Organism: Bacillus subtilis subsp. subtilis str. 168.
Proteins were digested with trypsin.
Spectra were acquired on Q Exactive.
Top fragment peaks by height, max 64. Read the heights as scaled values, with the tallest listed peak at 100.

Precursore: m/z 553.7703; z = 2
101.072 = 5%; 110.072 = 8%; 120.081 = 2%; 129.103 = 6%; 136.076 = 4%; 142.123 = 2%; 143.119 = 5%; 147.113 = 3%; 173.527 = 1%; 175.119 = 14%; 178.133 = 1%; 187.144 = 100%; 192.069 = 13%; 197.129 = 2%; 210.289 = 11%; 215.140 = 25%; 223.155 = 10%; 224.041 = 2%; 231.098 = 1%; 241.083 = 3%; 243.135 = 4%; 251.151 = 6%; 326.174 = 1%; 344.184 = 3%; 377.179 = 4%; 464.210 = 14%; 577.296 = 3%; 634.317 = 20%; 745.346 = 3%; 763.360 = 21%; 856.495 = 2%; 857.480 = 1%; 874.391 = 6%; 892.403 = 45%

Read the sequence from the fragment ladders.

At charge 2+, a precursor m/z of 553.7703 gives a neutral mass of 1105.526 Da.

y series, C-terminal residue first, counted from water plus a proton (19.018):
y1 175.119: +156.101 = R
y3 377.179: +202.060 = a gap consistent with A + M, or C + V, or D + S
y4 464.210: +87.031 = S
y5 577.296: +113.086 = L/I
y6 634.317: +57.021 = G
y7 763.360: +129.043 = E
y8 892.403: +129.043 = E
Last y ion to MH+: 214.13 = a gap consistent with L/I + T

b ions in order from the N-terminus, measured from a proton (1.007):
b2 215.140: +214.133 = a gap consistent with L/I + T
b3 344.184: +129.044 = E

Reading, N- to C-terminus: [gap 214.133]EEGLS[gap 202.060]R (unresolved stretches are given as masses). L is written for L/I.

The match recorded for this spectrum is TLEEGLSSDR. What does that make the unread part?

214.133 = TL (calculated 214.132)
202.060 = SD (calculated 202.059)
Peptide mass: 1105.525 Da (calculated).

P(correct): 0.99
What each peak is: 175.119 y1 | 187.144 a2 | 197.129 b2-H2O | 215.140 b2 | 243.135 internal LE | 326.174 b3-H2O | 344.184 b3 | 377.179 y3 | 464.210 y4 | 577.296 y5 | 634.317 y6 | 745.346 y7-H2O | 763.360 y7 | 874.391 y8-H2O | 892.403 y8